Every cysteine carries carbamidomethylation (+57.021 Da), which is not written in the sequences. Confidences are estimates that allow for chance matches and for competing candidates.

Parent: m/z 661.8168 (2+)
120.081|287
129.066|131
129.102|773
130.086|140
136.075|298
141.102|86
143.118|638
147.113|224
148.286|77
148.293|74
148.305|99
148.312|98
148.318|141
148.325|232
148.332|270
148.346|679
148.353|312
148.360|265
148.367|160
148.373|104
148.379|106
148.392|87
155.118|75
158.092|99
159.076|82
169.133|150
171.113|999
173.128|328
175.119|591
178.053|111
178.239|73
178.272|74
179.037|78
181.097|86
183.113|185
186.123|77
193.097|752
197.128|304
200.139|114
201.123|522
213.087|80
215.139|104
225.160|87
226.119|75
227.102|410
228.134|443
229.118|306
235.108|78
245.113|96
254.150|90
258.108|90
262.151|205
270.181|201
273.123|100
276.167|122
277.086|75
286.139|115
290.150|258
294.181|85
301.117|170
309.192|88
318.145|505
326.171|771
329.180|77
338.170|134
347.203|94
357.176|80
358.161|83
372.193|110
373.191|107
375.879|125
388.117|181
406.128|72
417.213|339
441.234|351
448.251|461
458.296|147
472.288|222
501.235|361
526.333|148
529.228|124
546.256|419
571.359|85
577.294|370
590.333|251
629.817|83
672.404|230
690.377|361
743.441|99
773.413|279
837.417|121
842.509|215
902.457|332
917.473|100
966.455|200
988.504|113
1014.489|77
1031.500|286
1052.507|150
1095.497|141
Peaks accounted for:
| m/z | ion |
|---|---|
| 175.119 | y1 |
| 276.167 | y2 |
| 347.203 | y3 |
| 448.251 | y4 |
| 577.294 | y5 |
| 690.377 | y6 |
| 837.417 | y7 |
| 966.455 | y8 |
| 1095.497 | y9 |
| 129.066 | b2 |
| 228.134 | b3 |
| 357.176 | b4 |
| 158.092 | y1-17 |
| 773.413 | y7-64 |
| 902.457 | y8-64 |
| 1031.500 | y9-64 |
| 200.139 | a3 |
| 329.180 | a4 |
| 629.817 | p-64^2 |
Sequence: GAVEEM[+15.9949]LETATR, probability 99%
PTMs: oxidation on M6; Elemental formula: C53H91N15O22S; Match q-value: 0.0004; Order not shown by the fragments: G1-A2

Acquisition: The protease used was trypsin. Instrument: Orbitrap Fusion Lumos, HCD.